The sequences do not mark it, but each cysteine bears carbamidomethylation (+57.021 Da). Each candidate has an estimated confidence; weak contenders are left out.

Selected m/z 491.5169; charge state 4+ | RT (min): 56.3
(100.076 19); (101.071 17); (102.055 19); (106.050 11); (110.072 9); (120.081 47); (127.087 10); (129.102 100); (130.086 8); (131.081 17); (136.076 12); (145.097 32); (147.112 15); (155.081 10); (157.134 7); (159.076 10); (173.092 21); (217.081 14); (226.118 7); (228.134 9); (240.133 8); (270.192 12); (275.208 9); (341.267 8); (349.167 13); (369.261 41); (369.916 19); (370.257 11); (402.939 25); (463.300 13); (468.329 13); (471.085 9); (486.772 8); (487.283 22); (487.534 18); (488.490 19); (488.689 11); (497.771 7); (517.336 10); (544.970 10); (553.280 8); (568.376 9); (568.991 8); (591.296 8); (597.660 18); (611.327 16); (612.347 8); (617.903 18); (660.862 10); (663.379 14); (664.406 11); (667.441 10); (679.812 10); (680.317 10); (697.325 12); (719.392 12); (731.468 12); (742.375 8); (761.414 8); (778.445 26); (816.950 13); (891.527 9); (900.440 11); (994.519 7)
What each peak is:
147.112  y1
275.208  y2
517.336  y4
664.406  y5
778.445  y6
891.527  y7
816.950  y14++
544.970  y14+++
597.660  y16+++
173.092  b2
129.102  y1-H2O
130.086  y1-NH3
761.414  y6-NH3
155.081  b2-H2O
145.097  a2
101.071  immonium Q
102.055  immonium E
120.081  immonium F
Leading candidate: ATSAGLKDQEAINFLEKK, fairly confident
Modifications: none
Precursor mass error: -1.9 ppm
Share of listed intensity explained: 40%
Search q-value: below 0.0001
Order taken from the database: A1-T2, S3-A4, G5-A11, L15-E16

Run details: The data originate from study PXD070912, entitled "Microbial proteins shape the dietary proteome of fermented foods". Conditions of this sample: material: tempeh; extract: SDS lysate, S-Trap tryptic peptides. Digestion of the proteins employed trypsin. MS2 spectra: HCD, acquired on Orbitrap Exploris 480.